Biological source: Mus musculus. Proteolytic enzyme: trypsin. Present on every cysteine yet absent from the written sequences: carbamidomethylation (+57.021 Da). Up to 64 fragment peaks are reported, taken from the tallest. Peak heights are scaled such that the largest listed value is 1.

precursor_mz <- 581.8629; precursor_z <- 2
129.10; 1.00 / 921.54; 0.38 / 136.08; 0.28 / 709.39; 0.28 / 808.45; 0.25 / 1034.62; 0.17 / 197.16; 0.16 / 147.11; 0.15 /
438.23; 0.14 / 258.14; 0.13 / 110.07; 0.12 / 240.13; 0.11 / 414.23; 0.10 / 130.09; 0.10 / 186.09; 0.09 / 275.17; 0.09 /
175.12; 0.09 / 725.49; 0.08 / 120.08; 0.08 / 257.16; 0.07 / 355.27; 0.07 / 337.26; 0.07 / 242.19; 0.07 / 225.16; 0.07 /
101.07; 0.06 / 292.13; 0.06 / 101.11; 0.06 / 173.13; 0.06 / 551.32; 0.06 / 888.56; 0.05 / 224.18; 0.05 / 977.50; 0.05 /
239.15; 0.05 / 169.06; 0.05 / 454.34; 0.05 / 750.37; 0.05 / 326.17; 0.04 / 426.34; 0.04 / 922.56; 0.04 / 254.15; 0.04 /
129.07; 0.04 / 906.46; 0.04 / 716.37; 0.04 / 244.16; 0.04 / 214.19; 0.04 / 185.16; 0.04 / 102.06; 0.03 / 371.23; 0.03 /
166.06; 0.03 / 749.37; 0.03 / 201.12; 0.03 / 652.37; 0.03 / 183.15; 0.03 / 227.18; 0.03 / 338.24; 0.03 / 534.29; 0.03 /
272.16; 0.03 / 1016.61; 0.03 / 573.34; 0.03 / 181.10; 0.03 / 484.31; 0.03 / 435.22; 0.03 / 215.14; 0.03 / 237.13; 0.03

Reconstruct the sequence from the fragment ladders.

With m/z 581.8629 and charge 2+, the precursor has a neutral mass of 1161.711 Da.

Reading from the C-terminal end, the y series starts at water plus a proton (19.018):
y1 147.11: +128.09 = K
y2 275.17: +128.06 = Q
y3 438.23: +163.06 = Y
y4 551.32: +113.09 = L/I
y5 652.37: +101.05 = T
y6 709.39: +57.02 = G
y7 808.45: +99.06 = V
y8 921.54: +113.09 = L/I
y9 1034.62: +113.08 = L/I
Interval from the last y ion to the full peptide (MH+): 128.10 = K

b ions: N-terminus first, starting mass one proton (1.007):
b2 242.19: +241.18 = possibly K + L/I
b3 355.27: +113.08 = L/I
b4 454.34: +99.07 = V
b 725.49: +271.15 = unidentified residues
b 888.56: +163.07 = Y
b 1016.61: +128.05 = Q
What remains between the final b ion and the whole peptide (MH+, less water)? 128.10 = K

Result: KLLVGTLYQK, 1161.712 Da (calculated). The masses do not tell L from I, so that choice is not read from the ladders.

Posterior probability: 0.99
Fragment annotation:
147.11	y1 +K
275.17	y2 +Q
438.23	y3 +Y
551.32	y4 +L
652.37	y5 +T
709.39	y6 +G
808.45	y7 +V
921.54	y8 +L
1034.62	y9 +L
242.19	b2 +KL
355.27	b3 +L
454.34	b4 +V
725.49	b7 +GTL
888.56	b8 +Y
1016.61	b9 +Q
129.10	y1-18
130.09	y1-17
257.16	y2-18
258.14	y2-17
534.29	y4-17
224.18	b2-18
225.16	b2-17
337.26	b3-18
338.24	b3-17
101.11	a1
214.19	a2
426.34	a4
573.34	parent-17(2+)
215.14	internal TL
227.18	internal LL
254.15	internal GTL-18
272.16	internal GTL
292.13	internal YQ
371.23	internal LVGT
435.22	internal GTLY
101.07	immonium Q
136.08	immonium Y